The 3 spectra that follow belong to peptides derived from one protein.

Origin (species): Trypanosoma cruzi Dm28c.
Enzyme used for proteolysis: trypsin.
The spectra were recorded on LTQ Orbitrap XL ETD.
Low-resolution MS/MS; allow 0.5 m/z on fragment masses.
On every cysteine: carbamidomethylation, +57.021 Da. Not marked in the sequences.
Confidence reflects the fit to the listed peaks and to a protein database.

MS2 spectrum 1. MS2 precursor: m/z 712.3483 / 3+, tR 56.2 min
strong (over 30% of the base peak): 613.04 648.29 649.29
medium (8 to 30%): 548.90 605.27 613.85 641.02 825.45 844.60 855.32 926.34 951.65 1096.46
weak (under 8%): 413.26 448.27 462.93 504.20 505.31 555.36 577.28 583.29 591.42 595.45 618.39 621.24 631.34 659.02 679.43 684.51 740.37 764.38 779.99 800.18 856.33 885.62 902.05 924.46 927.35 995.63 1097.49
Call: HPSIQYVVGDIADYEDVSK
Chance of being right: 0.99
Annotation:
| m/z | ion |
|---|---|
| 448.27 | y4+ |
| 577.28 | y5+ |
| 740.37 | y6+ |
| 855.32 | y7+ |
| 926.34 | y8+ |
| 825.45 | b7+ |
| 413.26 | b7++ |
| 924.46 | b8+ |
| 462.93 | b8++ |
| 1096.46 | b10+ |
| 548.90 | b10++ |
| 605.27 | b11++ |
| 641.02 | b12++ |
| 779.99 | b14++ |
| 844.60 | b15++ |
| 902.05 | b16++ |
| 951.65 | b17++ |
| 856.33 | y7+ iso1 |
| 927.35 | y8+ iso1 |
| 1097.49 | b10+ iso1 |

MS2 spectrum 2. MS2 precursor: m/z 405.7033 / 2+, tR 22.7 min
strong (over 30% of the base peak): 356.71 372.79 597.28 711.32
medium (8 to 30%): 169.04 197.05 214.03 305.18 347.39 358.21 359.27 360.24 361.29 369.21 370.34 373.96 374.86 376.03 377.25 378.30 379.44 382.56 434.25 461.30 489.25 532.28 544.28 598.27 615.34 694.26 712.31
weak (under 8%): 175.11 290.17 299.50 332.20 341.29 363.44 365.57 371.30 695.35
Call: VNYEGTK
Chance of being right: 0.99
Annotation:
| m/z | ion |
|---|---|
| 305.18 | y3+ |
| 434.25 | y4+ |
| 597.28 | y5+ |
| 711.32 | y6+ |
| 214.03 | b2+ |
| 377.25 | b3+ |
| 290.17 | y5-H2O++ |
| 694.26 | y6-NH3+ |
| 197.05 | b2-NH3+ |
| 360.24 | b3-NH3+ |
| 489.25 | b4-NH3+ |
| 598.27 | y5+ iso1 |
| 695.35 | y6-NH3+ iso1 |
| 712.31 | y6+ iso1 |

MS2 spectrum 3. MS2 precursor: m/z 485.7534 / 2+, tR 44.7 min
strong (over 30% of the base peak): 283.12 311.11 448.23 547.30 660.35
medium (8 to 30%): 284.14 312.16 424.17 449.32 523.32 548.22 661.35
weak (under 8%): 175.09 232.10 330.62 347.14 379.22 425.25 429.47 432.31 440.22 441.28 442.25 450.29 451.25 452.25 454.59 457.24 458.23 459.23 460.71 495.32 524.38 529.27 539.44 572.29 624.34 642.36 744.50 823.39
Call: FYIVTDGR
Chance of being right: 0.99
Annotation:
| m/z | ion |
|---|---|
| 175.09 | y1+ |
| 232.10 | y2+ |
| 347.14 | y3+ |
| 448.23 | y4+ |
| 547.30 | y5+ |
| 660.35 | y6+ |
| 330.62 | y6++ |
| 823.39 | y7+ |
| 311.11 | b2+ |
| 424.17 | b3+ |
| 523.32 | b4+ |
| 624.34 | b5+ |
| 529.27 | y5-H2O+ |
| 642.36 | y6-H2O+ |
| 283.12 | a2+ |
| 495.32 | a4+ |
| 425.25 | b3+ iso1 |
| 449.32 | y4+ iso1 |
| 524.38 | b4+ iso1 |
| 548.22 | y5+ iso1 |
| 661.35 | y6+ iso1 |

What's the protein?
NAD(P)-dependent steroid dehydrogenase protein (TCDM_09280, V5BEU6).

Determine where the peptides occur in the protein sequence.
HPSIQYVVGDIADYEDVSK (71-89), VNYEGTK (116-122), FYIVTDGR (265-272).

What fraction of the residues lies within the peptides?
34 of its 406 residues (8%).